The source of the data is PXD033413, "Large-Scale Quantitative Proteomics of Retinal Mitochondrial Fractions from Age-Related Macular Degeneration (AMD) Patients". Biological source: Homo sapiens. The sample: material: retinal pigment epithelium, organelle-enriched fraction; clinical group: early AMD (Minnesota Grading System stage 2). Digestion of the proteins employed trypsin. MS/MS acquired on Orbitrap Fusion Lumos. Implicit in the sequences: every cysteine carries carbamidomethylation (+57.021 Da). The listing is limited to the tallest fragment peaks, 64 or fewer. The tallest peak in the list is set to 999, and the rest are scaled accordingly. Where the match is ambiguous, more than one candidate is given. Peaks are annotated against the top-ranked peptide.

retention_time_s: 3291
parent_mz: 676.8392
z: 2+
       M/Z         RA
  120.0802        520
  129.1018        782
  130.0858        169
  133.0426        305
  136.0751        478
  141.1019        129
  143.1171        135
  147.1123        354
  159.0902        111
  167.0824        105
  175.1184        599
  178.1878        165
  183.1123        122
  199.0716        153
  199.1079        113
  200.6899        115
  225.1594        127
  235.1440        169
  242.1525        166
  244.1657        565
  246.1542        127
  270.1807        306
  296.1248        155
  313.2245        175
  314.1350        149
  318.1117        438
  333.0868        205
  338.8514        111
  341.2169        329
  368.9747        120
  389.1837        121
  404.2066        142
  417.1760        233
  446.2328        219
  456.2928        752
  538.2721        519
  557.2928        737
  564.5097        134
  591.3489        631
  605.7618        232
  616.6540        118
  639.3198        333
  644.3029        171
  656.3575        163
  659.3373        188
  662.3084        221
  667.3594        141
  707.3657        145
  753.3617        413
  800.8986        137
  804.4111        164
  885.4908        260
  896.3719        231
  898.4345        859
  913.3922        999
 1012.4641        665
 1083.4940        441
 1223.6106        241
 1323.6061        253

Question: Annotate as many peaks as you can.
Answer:
913.39	y7
129.10	a2
1012.46	y8
175.12	y1
538.27	y4
1083.49	y9
753.36	y6
639.32	y5
341.22	b4
270.18	b3
133.04	Imm-C(cam)
896.37	y7-NH3
313.22	a4

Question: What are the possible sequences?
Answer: VGLAVCNTPHER
Match probability: 0.99